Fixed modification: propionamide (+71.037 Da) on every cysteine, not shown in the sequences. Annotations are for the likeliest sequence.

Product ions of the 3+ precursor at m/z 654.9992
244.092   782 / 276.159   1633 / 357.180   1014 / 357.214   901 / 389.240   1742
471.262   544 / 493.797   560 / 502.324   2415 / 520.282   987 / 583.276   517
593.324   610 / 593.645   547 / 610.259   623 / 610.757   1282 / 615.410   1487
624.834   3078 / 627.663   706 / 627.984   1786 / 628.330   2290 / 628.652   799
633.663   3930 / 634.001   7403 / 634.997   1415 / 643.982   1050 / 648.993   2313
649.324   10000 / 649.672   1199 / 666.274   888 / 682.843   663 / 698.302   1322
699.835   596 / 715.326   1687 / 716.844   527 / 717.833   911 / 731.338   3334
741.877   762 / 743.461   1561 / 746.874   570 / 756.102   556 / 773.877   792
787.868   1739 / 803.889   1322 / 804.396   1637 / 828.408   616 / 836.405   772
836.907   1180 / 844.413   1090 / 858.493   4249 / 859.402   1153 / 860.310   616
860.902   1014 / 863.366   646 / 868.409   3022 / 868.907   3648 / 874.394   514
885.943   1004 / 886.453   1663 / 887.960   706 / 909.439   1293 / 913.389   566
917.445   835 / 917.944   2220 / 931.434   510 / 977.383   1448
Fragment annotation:
- 276.159: y2
- 389.240: y3
- 502.324: y4
- 615.410: y5
- 743.461: y6
- 858.493: y7
- 493.797: y8²⁺
- 624.834: y10²⁺
- 746.874: y12²⁺
- 803.889: y13²⁺
- 868.409: y14²⁺
- 917.944: y15²⁺
- 357.214: b3
- 471.262: b4
- 715.326: b6
- 977.383: b8
- 610.757: b10²⁺
- 731.338: b12²⁺
- 787.868: b13²⁺
- 844.413: b14²⁺
- 836.405: y14-CH4SO²⁺
- 859.402: y14-H2O²⁺
- 885.943: y15-CH4SO²⁺
- 909.439: y15-NH3²⁺
- 583.276: b5-NH3
- 698.302: b6-NH3
- 913.389: b8-CH4SO
- 666.274: b11-NH3²⁺
- 633.663: prec-CH4SO³⁺
- 648.993: prec-H2O³⁺
- 649.324: prec-NH3³⁺
- 244.092: internal EN
- 357.180: internal DQI
- 634.001: prec-CH4SO³⁺+i
- 804.396: y13²⁺+i
- 836.907: y14-CH4SO²⁺+i
- 868.907: y14²⁺+i
Candidate sequences:
1) KVENEDM[Oxidation]N[Deamidated]KDQILLEK, 0.99
PTMs: oxidation on M7 and deamidation on N8
Calculated monoisotopic mass: 1961.9616 Da
Bonds covered: 12 of 15
Source protein: Septin-2 (SEPTIN2, Q15019)
Protein positions: 310-325

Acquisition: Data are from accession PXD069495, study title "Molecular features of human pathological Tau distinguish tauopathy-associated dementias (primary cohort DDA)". Origin (species): Homo sapiens. Recorded for this sample: material: cerebral cortex; clinical group: Alzheimer disease; extract: sarkosyl-insoluble fraction. Peptides were generated by digestion with trypsin. The data come from timsTOF Pro.